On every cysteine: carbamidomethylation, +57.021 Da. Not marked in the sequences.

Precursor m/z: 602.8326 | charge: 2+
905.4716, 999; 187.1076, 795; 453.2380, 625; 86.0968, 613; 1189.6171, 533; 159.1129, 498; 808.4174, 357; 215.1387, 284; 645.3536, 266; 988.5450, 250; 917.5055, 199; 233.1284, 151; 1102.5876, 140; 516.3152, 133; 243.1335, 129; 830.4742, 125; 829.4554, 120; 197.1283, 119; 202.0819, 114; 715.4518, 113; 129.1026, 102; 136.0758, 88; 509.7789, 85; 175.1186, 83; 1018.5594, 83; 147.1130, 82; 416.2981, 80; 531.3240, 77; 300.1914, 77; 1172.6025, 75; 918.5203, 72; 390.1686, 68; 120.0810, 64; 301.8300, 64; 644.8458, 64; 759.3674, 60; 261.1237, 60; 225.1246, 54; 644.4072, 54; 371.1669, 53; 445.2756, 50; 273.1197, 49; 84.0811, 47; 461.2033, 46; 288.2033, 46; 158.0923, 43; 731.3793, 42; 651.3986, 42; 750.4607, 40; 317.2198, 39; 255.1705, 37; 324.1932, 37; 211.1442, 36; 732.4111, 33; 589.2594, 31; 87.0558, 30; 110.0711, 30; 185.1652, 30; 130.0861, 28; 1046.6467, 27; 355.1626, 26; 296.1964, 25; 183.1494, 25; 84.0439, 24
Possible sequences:
- SVLPYEAQGLK (99%)
PTMs: none; Calculated mass: 1203.6499 Da; Precursor mass error: +0.6 ppm; Bond coverage: 8 of 10; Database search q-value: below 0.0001; From protein: Bilirubin oxidase (SMACR_07604, A0A8S9A408); Species: Sordaria macrospora; Neutral mass: 1203.651 Da; Order not shown by the fragments: S1-V2, G9-L10
Annotation:
* 84.0439 = imm. E-H2O
* 84.0811 = imm. K-NH3
* 86.0968 = imm. L/I
* 129.1026 = y1-H2O
* 130.0861 = y1-NH3
* 136.0758 = imm. Y
* 147.1130 = y1
* 159.1129 = a2
* 183.1494 = int LP-CO
* 187.1076 = b2
* 211.1442 = int LP
* 233.1284 = int PY-CO
* 261.1237 = int PY
* 300.1914 = b3
* 317.2198 = y3
* 390.1686 = int PYE
* 445.2756 = y4
* 453.2380 = y8²⁺
* 461.2033 = int PYEA
* 509.7789 = y9²⁺
* 516.3152 = y5
* 589.2594 = int PYEAQ
* 645.3536 = y6
* 808.4174 = y7
* 905.4716 = y8
* 1018.5594 = y9

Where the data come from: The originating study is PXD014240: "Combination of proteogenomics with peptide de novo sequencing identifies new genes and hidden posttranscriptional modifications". Taxonomy: Sordaria macrospora. Mycelium ground in liquid nitrogen, buffer extraction, ethanol precipitation, trypsin or GluC digestion; fractionated peptides on Ultimate 3000 nanoLC with Q Exactive HF, or unfractionated on Orbitrap Fusion Lumos for label-free quantification and PRM; PEAKS searches. The sample: strain: R19027 (wild type); genotype: wild type; genome: PRJNA391581; material: mycelium; time: 7 days; medium: BMM liquid medium; method: trypsin digestion, pH 8. Protease for the digest: trypsin.